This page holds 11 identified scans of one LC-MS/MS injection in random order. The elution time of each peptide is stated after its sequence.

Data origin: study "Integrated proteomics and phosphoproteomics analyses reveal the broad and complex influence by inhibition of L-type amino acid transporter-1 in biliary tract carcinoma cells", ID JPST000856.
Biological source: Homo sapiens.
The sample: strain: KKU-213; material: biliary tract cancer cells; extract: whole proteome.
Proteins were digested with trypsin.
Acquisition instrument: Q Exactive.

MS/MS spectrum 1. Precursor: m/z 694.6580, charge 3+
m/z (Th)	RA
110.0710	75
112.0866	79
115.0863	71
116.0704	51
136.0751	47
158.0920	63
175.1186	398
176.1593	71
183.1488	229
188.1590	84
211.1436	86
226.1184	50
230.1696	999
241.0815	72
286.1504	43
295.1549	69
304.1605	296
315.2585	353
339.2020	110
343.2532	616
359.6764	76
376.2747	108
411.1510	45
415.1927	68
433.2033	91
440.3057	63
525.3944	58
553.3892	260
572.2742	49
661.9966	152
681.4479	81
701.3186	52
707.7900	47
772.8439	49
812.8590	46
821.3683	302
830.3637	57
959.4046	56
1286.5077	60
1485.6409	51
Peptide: (tmt)-LPLQES(ph)EEEEREER
Confidence: 0.99
Ion assignments: y1 +R = 175.1186; y2 +E = 304.1605; y3 +E = 433.2033; y4 2+ +R = 295.1549; y5 2+ +E = 359.6764; b1 +(tmt)-L = 343.2532; b2 +P = 440.3057; b3 +L = 553.3892; b4 +Q = 681.4479; y1-NH3 = 158.0920; y2-H2O = 286.1504; y3-H2O = 415.1927; y4-NH3 = 572.2742; y5-NH3 = 701.3186; y6-NH3 = 830.3637; y7-NH3 = 959.4046; y12-H3PO4 2+ = 772.8439; y13-H3PO4 2+ = 821.3683; a1 = 315.2585; a3 = 525.3944; precursor-H3PO4 3+ = 661.9966; PL-CO internal = 183.1488; PL internal = 211.1436; PLQ internal = 339.2020; imm. R-NH3 = 112.0866; tag ion = 230.1696
RT (min): 74.3

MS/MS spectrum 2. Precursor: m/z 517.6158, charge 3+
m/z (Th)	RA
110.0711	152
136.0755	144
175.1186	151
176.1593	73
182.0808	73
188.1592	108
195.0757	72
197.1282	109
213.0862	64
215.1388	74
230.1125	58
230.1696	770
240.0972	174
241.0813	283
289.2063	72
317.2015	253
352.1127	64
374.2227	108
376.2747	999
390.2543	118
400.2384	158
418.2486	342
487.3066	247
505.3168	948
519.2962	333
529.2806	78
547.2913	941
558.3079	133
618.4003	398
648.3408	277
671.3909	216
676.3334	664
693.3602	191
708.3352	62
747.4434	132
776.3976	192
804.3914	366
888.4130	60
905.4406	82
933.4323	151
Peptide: (tmt)-STEEQELEK(tmt)
Confidence: 0.99
Ion assignments: y1 +K(tmt) = 376.2747; y2 +E = 505.3168; y3 +L = 618.4003; y4 +E = 747.4434; y4 2+ = 374.2227; b1 +(tmt)-S = 317.2015; b2 +T = 418.2486; b3 +E = 547.2913; b4 +E = 676.3334; b5 +Q = 804.3914; b6 +E = 933.4323; y2-H2O = 487.3066; b2-H2O = 400.2384; b3-H2O = 529.2806; a1 = 289.2063; a2 = 390.2543; a3 = 519.2962; a4 = 648.3408; a5 = 776.3976; a6 = 905.4406; tag ion = 230.1696
RT (min): 64.2

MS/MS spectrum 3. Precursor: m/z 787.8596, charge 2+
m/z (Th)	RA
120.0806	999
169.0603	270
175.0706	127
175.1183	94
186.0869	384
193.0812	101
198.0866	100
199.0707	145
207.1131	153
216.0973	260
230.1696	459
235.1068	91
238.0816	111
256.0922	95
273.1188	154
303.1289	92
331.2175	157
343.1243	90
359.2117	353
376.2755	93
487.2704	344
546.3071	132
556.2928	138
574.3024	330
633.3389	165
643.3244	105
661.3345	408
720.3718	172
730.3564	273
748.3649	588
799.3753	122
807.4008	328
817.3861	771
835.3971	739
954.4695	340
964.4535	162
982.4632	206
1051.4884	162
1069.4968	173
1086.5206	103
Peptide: (tmt)-EQSSSSFSQGQSS
Confidence: 0.99
Ion assignments: y2 +SS = 193.0812; b1 +(tmt)-E = 359.2117; b2 +Q = 487.2704; b3 +S = 574.3024; b4 +S = 661.3345; b5 +S = 748.3649; b6 +S = 835.3971; b7 +F = 982.4632; b8 +S = 1069.4968; y2-H2O = 175.0706; y3-H2O = 303.1289; b3-H2O = 556.2928; b4-H2O = 643.3244; b5-H2O = 730.3564; b6-H2O = 817.3861; b7-H2O = 964.4535; b8-H2O = 1051.4884; a1 = 331.2175; a3 = 546.3071; a4 = 633.3389; a5 = 720.3718; a6 = 807.4008; a7 = 954.4695; QG internal = 186.0869; QS-H2O internal = 198.0866; SF-CO internal = 207.1131; QS internal = 216.0973; SF internal = 235.1068; SQG internal = 273.1188; imm. F = 120.0806; tag ion = 230.1696
RT (min): 47.9

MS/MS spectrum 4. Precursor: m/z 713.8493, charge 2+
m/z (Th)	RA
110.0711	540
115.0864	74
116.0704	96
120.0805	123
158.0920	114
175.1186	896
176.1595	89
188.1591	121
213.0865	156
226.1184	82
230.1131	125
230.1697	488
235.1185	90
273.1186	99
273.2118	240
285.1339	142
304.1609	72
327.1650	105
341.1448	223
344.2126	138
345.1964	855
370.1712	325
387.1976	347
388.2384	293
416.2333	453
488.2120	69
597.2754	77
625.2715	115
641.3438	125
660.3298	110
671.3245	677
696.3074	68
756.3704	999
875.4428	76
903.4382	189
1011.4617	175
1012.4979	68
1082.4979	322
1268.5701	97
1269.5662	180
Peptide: (tmt)-DAPQDFHPDR
Confidence: 0.99
Ion assignments: y1 +R = 175.1186; y3 +PD = 387.1976; y5 +FH = 671.3245; y8 +PQD = 1011.4617; y9 +A = 1082.4979; b1 +(tmt)-D = 345.1964; b2 +A = 416.2333; b4 +PQ = 641.3438; b5 +D = 756.3704; b6 +F = 903.4382; y1-NH3 = 158.0920; y2-NH3 = 273.1186; y3-NH3 = 370.1712; a2 = 388.2384; a6 = 875.4428; PD internal = 213.0865; PQ internal = 226.1184; HP internal = 235.1185; FH internal = 285.1339; PQD internal = 341.1448; PQDF internal = 488.2120; PQDFH internal = 625.2715; imm. H = 110.0711; imm. F = 120.0805; tag ion = 230.1697
RT (min): 52.4

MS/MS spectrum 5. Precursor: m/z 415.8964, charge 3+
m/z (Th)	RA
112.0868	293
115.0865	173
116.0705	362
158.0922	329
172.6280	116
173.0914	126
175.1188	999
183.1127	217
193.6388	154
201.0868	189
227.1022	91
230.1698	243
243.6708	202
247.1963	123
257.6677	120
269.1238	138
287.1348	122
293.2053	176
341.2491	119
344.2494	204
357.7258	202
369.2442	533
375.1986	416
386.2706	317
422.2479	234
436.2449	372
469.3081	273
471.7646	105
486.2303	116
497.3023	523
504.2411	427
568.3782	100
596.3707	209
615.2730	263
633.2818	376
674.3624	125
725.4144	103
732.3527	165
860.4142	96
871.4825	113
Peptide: (tmt)-RQVEEAER
Confidence: 0.99
Ion assignments: y1 +R = 175.1188; y3 +AE = 375.1986; y4 +E = 504.2411; y5 +E = 633.2818; y6 +V = 732.3527; y7 +Q = 860.4142; b1 +(tmt)-R = 386.2706; b1 2+ = 193.6388; b2 2+ +Q = 257.6677; b5 +VEE = 871.4825; b5 2+ = 436.2449; b6 2+ +A = 471.7646; y1-NH3 = 158.0922; y2-NH3 = 287.1348; y4-H2O = 486.2303; y5-H2O = 615.2730; b2-NH3 = 497.3023; b3-NH3 = 596.3707; b4-NH3 = 725.4144; EA-CO internal = 173.0914; EA internal = 201.0868; imm. R-NH3 = 112.0868; tag ion = 230.1698
RT (min): 33.3

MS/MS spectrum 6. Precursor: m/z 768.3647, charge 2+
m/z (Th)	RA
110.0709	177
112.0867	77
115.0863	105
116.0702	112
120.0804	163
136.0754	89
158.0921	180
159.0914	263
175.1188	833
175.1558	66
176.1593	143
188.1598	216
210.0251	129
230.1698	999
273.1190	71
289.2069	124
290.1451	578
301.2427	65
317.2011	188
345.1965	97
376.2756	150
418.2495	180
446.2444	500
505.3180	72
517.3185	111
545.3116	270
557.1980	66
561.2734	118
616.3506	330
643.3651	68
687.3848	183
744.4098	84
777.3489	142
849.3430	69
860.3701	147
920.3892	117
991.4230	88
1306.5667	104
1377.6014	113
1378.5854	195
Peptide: (tmt)-SEVAAGGGSWDDR
Confidence: 0.99
Ion assignments: y1 +R = 175.1188; y2 +D = 290.1451; y8 = 849.3430; y9 +A = 920.3892; y10 +A = 991.4230; b1 +(tmt)-S = 317.2011; b2 +E = 446.2444; b3 +V = 545.3116; b4 +A = 616.3506; b5 +A = 687.3848; b6 +G = 744.4098; y1-NH3 = 158.0921; y2-NH3 = 273.1190; a1 = 289.2069; a2 = 418.2495; a3 = 517.3185; imm. R-NH3 = 112.0867; imm. W = 159.0914; tag ion = 230.1698
RT (min): 63.9

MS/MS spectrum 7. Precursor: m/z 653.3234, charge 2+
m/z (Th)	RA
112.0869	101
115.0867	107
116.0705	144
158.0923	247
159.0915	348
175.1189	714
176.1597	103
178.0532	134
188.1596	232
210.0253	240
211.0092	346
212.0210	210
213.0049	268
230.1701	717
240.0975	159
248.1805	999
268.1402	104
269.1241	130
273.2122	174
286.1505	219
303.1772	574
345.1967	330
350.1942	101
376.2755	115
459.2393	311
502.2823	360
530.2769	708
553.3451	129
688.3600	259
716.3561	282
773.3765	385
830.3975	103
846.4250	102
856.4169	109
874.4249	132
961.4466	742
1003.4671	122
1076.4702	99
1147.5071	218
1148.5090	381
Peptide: (tmt)-DGGAWGTEQR
Confidence: 0.99
Ion assignments: y1 +R = 175.1189; y2 +Q = 303.1772; y9 = 961.4466; b1 +(tmt)-D = 345.1967; b3 +GG = 459.2393; b4 +A = 530.2769; b5 +W = 716.3561; b6 +G = 773.3765; b7 +T = 874.4249; b8 +E = 1003.4671; y1-NH3 = 158.0923; y2-NH3 = 286.1505; b7-H2O = 856.4169; a4 = 502.2823; a5 = 688.3600; a7 = 846.4250; imm. R-NH3 = 112.0869; imm. W = 159.0915; tag ion = 230.1701
RT (min): 54.2

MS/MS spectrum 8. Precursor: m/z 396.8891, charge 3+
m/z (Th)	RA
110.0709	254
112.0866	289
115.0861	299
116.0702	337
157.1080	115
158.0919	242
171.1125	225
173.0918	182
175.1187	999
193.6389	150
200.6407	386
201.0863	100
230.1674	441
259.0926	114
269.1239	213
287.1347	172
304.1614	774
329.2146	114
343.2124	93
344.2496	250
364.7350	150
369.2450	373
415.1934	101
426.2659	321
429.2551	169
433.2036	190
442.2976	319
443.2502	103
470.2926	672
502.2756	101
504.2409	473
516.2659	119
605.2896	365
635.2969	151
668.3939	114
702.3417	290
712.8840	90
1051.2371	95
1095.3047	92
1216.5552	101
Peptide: (tmt)-RTPTAEER
Confidence: 0.99
Ion assignments: y1 +R = 175.1187; y2 +E = 304.1614; y3 +E = 433.2036; y4 +A = 504.2409; y5 +T = 605.2896; y6 +P = 702.3417; b1 2+ +(tmt)-R = 193.6389; b4 2+ +TPT = 343.2124; b6 2+ +AE = 443.2502; y1-H2O = 157.1080; y1-NH3 = 158.0919; y2-NH3 = 287.1347; y3-H2O = 415.1934; b2-NH3 = 470.2926; b4-NH3 = 668.3939; TA internal = 173.0918; AE internal = 201.0863; EE internal = 259.0926; imm. R-NH3 = 112.0866
RT (min): 30.5

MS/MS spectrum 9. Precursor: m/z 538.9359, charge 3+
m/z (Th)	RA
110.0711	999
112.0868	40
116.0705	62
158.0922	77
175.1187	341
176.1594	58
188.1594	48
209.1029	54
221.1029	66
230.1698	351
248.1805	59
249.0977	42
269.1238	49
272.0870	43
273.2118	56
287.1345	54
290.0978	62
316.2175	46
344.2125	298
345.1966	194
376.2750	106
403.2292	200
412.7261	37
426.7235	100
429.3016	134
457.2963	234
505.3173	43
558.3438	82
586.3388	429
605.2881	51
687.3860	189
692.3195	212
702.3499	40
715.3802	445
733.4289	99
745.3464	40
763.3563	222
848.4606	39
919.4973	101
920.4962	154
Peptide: (tmt)-NIEEHASSDVER
Confidence: 0.99
Ion assignments: y1 +R = 175.1187; y3 +VE = 403.2292; y5 +SD = 605.2881; y6 +S = 692.3195; y7 +A = 763.3563; b1 +(tmt)-N = 344.2125; b2 +I = 457.2963; b3 +E = 586.3388; b4 +E = 715.3802; b5 2+ +H = 426.7235; y1-NH3 = 158.0922; y2-NH3 = 287.1345; y7-H2O = 745.3464; a1 = 316.2175; a2 = 429.3016; a3 = 558.3438; a4 = 687.3860; HA internal = 209.1029; SSD-H2O internal = 272.0870; SSD internal = 290.0978; imm. H = 110.0711; imm. R-NH3 = 112.0868; tag ion = 230.1698
RT (min): 48.9

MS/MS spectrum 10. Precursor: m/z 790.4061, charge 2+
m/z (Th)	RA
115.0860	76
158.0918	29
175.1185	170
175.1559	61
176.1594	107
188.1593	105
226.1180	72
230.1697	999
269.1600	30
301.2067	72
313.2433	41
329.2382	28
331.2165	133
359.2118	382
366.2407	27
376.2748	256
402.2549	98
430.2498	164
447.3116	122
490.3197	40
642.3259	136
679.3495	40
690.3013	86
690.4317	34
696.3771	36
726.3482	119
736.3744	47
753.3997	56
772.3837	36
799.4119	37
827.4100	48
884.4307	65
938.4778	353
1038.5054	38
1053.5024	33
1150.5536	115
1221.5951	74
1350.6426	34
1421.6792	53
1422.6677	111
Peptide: (tmt)-EAPDGQGPGPQAAR
Confidence: 0.99
Ion assignments: y1 +R = 175.1185; y7 = 696.3771; y8 +G = 753.3997; y10 +GQ = 938.4778; y11 +D = 1053.5024; y12 +P = 1150.5536; y13 +A = 1221.5951; b1 +(tmt)-E = 359.2118; b2 +A = 430.2498; b4 +PD = 642.3259; b6 +GQ = 827.4100; b7 +G = 884.4307; b9 +PG = 1038.5054; y1-NH3 = 158.0918; y7-NH3 = 679.3495; y8-NH3 = 736.3744; a1 = 331.2165; a2 = 402.2549; a6 = 799.4119; PQ internal = 226.1180; tag ion = 230.1697
RT (min): 45.9

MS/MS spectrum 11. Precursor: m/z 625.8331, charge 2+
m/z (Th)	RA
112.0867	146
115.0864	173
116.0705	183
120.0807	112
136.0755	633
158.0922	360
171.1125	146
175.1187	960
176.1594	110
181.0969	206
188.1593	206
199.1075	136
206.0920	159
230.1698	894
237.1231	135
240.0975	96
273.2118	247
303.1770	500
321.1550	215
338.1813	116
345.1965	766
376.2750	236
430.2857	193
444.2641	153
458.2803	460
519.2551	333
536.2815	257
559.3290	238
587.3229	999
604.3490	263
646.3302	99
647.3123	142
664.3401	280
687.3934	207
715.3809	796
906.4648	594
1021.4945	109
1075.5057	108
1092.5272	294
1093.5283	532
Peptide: (tmt)-DLEQPTYR
Confidence: 0.99
Ion assignments: y1 +R = 175.1187; y2 +Y = 338.1813; y4 +PT = 536.2815; y5 +Q = 664.3401; y7 +LE = 906.4648; b1 +(tmt)-D = 345.1965; b2 +L = 458.2803; b3 +E = 587.3229; b4 +Q = 715.3809; y1-NH3 = 158.0922; y2-NH3 = 321.1550; y4-NH3 = 519.2551; y5-H2O = 646.3302; y5-NH3 = 647.3123; a2 = 430.2857; a3 = 559.3290; PT-CO internal = 171.1125; PT-H2O internal = 181.0969; PT internal = 199.1075; imm. R-NH3 = 112.0867; imm. Y = 136.0755; tag ion = 230.1698
RT (min): 61.4